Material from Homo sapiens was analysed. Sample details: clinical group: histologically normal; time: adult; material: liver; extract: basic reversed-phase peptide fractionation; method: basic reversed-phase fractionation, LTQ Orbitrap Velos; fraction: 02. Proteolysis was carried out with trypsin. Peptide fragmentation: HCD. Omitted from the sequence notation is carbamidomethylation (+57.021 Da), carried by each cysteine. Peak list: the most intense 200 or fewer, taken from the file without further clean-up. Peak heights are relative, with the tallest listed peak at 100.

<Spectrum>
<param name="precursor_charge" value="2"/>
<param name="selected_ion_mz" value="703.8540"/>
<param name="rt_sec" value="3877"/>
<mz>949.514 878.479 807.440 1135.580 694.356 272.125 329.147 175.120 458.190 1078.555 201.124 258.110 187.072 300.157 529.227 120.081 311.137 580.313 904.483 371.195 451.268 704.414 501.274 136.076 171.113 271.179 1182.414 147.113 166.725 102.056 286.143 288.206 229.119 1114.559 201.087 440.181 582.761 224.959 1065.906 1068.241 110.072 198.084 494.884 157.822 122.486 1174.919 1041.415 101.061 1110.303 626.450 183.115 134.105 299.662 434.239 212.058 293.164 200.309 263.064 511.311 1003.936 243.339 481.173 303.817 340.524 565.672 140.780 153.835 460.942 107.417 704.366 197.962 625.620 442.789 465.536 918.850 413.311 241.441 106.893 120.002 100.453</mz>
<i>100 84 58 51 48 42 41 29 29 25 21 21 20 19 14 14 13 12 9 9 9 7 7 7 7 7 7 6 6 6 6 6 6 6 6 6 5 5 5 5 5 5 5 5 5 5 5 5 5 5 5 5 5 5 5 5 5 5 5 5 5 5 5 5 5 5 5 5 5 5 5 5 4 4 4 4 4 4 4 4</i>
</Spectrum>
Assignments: y1 +R = 175.120 | y2 +L = 288.206 | y3 +Y = 451.268 | y4 +E = 580.313 | y5 +N = 694.356 | y6 +L = 807.440 | y7 +A = 878.479 | y8 +A = 949.514 | y9 +E = 1078.555 | y10 +G = 1135.580 | b2 +[Carbamyl]-DL = 272.125 | b3 +G = 329.147 | b4 +E = 458.190 | b5 +A = 529.227 | y2-NH3 = 271.179 | y3-NH3 = 434.239 | b3-H2O = 311.137 | b4-H2O = 440.181 | internal LG = 171.113 | internal GE = 187.072 | internal EA = 201.087 | internal GEA = 258.110 | internal LGE = 300.157 | internal LGEA = 371.195 | E immonium = 102.056 | Y immonium = 136.076
Proposed peptides:
#1 [Carbamyl]-DLGEAALNEYLR, 0.99
Formula: C60H95N17O22
Calculated mass: 1405.6838 Da
Share of listed intensity explained: 69%
Measured neutral mass: 1405.693 Da